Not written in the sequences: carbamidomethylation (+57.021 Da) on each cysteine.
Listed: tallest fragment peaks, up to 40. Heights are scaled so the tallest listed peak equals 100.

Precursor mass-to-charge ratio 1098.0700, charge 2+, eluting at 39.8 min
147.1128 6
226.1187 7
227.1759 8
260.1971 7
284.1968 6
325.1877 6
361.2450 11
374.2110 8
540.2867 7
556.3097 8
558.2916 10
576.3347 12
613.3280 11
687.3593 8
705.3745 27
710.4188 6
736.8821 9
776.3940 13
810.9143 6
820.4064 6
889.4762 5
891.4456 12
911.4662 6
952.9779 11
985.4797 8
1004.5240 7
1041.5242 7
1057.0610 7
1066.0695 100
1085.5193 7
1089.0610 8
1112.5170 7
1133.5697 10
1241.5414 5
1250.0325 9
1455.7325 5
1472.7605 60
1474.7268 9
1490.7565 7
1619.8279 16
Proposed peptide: ILM[Oxidation]TTFPNKELADESQTLK (99%)
Modifications: oxidation on M3 | Intensity explained: 67% | Bond coverage: 13 of 18 | Protein match: NSFL1 cofactor p47 (NSFL1C, Q9UNZ2) | Position in protein: 338-356 | Organism: Homo sapiens | Observed mass: 2194.125 Da
Annotation: y_1 at 147.1128, b_2 at 227.1759, y_2 at 260.1971, y_3 at 361.2450, b_3 at 374.2110, b_5-H2O at 558.2916, y_5 at 576.3347, y_6 at 705.3745, y_13++ at 736.8821, y_7 at 820.4064, y_8 at 891.4456, y_16++ at 911.4662, y_9 at 1004.5240, y_18++ at 1041.5242, precursor-CH4SO++ at 1066.0695, precursor-H2O++ at 1089.0610, y_10 at 1133.5697, y_13-NH3 at 1455.7325, y_13 at 1472.7605, b_13 at 1490.7565

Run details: The sample material stems from Homo sapiens. Fragmentation = HCD.